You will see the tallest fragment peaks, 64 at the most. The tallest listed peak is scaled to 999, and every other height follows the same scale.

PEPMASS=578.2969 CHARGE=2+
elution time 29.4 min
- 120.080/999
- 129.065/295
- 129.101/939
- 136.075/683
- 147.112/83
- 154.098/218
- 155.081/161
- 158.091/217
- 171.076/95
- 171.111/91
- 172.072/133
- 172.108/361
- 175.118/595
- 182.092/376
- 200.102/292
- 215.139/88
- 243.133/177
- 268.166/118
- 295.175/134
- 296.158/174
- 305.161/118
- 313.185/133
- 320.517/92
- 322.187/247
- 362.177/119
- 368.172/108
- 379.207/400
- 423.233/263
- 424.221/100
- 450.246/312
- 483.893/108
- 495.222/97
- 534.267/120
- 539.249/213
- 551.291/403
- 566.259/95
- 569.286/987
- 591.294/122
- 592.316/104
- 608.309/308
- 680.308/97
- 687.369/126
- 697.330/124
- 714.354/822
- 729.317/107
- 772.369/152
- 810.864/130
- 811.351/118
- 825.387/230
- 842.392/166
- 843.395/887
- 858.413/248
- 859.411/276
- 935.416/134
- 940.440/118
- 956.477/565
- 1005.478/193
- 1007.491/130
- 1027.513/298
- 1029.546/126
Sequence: QAIEYQTFR
Confidence: 90%
Close rivals: n/a
Modifications: none | Elemental formula: C52H78N14O16 | Bond coverage: 8 of 8 | Protein's organism: Caenorhabditis elegans | Observed mass: 1154.579 Da | Stretches of unproven order: none
Assigned peaks:
120.080 immonium F
136.075 immonium Y
158.091 y1-NH3
172.108 a2
175.118 y1
182.092 b2-H2O
200.102 b2
215.139 int. IE-CO
243.133 int. IE
295.175 b3-H2O
296.158 b3-NH3
305.161 y2-NH3
313.185 b3
322.187 y2
423.233 y3
424.221 b4-H2O
534.267 y4-NH3
551.291 y4
569.286 prec-H2O++
697.330 y5-NH3
714.354 y5
825.387 y6-H2O
843.395 y6
956.477 y7
1027.513 y8

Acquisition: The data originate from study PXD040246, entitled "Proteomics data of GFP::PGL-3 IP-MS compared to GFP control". Sample species: Caenorhabditis elegans. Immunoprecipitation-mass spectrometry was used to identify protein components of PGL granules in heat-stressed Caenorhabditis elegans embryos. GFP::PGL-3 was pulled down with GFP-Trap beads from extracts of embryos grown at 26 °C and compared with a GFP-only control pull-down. Recorded for this sample: material: embryos; treatment: heat stress (26 °C); extract: GFP-Trap immunoprecipitation. Proteolytic enzyme: trypsin. Note that the data were acquired on Orbitrap Exploris 480 with HCD fragmentation.